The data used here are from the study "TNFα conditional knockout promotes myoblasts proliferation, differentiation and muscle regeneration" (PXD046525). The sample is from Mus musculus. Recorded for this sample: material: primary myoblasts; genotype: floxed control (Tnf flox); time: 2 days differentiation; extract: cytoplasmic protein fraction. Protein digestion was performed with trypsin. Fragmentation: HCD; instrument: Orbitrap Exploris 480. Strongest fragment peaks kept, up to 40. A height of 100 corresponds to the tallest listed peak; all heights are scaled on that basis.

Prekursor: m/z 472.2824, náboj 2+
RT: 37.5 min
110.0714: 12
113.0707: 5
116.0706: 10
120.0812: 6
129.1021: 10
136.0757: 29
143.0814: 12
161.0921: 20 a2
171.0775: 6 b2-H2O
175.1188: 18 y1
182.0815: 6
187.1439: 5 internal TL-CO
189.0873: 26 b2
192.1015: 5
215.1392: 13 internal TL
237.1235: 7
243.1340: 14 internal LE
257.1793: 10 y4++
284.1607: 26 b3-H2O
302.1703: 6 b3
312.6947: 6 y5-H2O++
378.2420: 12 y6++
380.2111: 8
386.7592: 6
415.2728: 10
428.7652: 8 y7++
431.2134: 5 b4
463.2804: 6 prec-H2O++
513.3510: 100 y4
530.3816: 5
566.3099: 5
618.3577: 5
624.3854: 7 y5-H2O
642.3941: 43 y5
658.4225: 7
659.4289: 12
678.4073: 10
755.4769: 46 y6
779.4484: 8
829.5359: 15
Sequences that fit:
1) STLEPLKR, probability 0.99
Mods: none | Chemical formula: C41H74N12O13 | Precursor mass error: +0.4 ppm | Backbone bonds with an ion: 5 of 7 | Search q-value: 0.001 | Organism: Mus musculus | Measured neutral mass: 942.550 Da